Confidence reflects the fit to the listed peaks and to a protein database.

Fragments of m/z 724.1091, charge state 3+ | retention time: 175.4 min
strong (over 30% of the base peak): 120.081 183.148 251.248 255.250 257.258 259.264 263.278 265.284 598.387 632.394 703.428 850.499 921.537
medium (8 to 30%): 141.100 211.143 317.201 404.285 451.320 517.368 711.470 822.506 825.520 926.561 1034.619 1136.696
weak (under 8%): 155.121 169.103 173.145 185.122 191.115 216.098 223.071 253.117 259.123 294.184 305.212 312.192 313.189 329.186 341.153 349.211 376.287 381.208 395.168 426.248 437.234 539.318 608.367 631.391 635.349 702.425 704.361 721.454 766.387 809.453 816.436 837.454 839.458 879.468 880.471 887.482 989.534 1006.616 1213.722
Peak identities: Imm-F at 120.081 | cleaved tag at 305.212 | internal PLT at 312.192 | a1 at 376.287 | b1 at 404.285 | y1 at 451.320 | b2 at 517.368 | internal PLTNL at 539.318 | y2 at 598.387 | b3 at 632.394 | b4 at 703.428 | y3 at 711.470 | a5 at 822.506 | y4 at 825.520 | b5 at 850.499 | b6 at 921.537 | y5 at 926.561 | b7 at 1034.619 | y7 at 1136.696
Best candidate: [TMTpro]-VLDAFALPLTNLFK[TMTpro] - 99%
Precursor error: -0.2 ppm | Matched intensity: 41% | Bonds covered: 12 of 13 | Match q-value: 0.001 | Precursor neutral mass: 2169.305 Da | Termini: one end was not made by the enzyme | Stretches of unproven order: P8-L9

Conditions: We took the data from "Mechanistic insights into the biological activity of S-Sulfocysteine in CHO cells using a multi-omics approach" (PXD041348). Biological source: Cricetulus griseus. The sample: run type: fraction series; strain: CHO-K1 GS; material: cells; extract: tryptic peptides, high pH reversed-phase fraction; fraction: fraction 4. The peptides come from proteins digested with trypsin. Which instrument? timsTOF Pro.